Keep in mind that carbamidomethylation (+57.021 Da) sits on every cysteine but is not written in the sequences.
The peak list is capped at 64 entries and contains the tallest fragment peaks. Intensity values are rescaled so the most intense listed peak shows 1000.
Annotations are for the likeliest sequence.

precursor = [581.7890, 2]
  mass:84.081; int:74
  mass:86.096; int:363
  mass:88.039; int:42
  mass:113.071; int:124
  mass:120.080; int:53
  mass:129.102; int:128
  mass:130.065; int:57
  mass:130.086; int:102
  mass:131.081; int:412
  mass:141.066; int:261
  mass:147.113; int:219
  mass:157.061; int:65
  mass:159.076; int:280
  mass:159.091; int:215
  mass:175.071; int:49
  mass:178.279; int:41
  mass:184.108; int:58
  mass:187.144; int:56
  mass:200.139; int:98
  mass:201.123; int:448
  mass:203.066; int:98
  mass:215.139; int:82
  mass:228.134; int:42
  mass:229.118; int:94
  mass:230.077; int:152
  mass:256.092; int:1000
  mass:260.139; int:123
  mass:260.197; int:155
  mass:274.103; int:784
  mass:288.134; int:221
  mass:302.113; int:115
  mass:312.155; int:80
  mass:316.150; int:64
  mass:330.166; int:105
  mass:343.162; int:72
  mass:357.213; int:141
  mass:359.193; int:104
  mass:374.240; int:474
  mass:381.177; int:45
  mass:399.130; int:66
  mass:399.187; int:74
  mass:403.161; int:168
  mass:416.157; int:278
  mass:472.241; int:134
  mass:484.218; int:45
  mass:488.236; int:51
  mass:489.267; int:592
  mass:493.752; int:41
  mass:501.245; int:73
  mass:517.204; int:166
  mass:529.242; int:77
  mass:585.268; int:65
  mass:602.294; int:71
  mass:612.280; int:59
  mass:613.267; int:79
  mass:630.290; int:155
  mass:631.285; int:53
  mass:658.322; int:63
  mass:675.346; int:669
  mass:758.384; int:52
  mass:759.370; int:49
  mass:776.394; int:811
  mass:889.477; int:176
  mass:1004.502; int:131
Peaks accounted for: y(1) +K 147.113, y(2) +L 260.197, y(3) +N 374.240, y(4) +D 489.267, y(5) +W 675.346, y(6) +T 776.394, y(7) +L 889.477, y(8) +D 1004.502, b(2) +AS 159.076, b(3) +D 274.103, b(5) +LT 488.236, y(1)-18 129.102, y(1)-17 130.086, y(3)-17 357.213, y(4)-17 472.241, y(5)-17 658.322, y(6)-18 758.384, y(6)-17 759.370, y(8)-18^2 493.752, b(2)-18 141.066, b(3)-18 256.092, a(2) 131.081, internal-SD-28 175.071, internal-LT-28 187.144, internal-NL-28 200.139, internal-DL-28 201.123, internal-SD 203.066, internal-LT 215.139, internal-NL 228.134, internal-DL 229.118, internal-DN 230.077, internal-TW-28 260.139, internal-TW 288.134, internal-WD 302.113, internal-DLT-18 312.155, internal-SDL 316.150, internal-DLT 330.166, internal-DNL 343.162, internal-TWD 403.161, internal-WDN 416.157, internal-TWDN 517.204, internal-WDNL 529.242, immonium K-17 84.081, immonium L/I 86.096, immonium D 88.039, immonium W 159.091
Top hit: ASDLTWDNLK
ID confidence: 99%
Elemental formula: C51H79N13O18; Monoisotopic mass: 1161.5666 Da; Precursor mass error: -2.7 ppm; Share of listed intensity explained: 89%; Bonds covered: 8 of 9; Source protein: Serotransferrin (TF, P02787); Location: 455-464; Observed mass: 1161.563 Da; Peptide ends: one end was not made by the enzyme; Residues the ladder does not order: A1-S2

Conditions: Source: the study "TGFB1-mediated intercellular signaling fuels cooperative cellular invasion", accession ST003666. Taxon: Homo sapiens. The study asks how leader and follower cell subpopulations, isolated from a collectively invading cancer cell population by image-guided selection (SaGA), communicate during cooperative invasion. Conditioned media from the two subpopulations were compared by label-free proteomics to define differences in their secreted proteins. The peptides result from digestion with trypsin. Spectra were recorded on Thermo Orbitrap Fusion Lumos Tribrid using HCD fragmentation.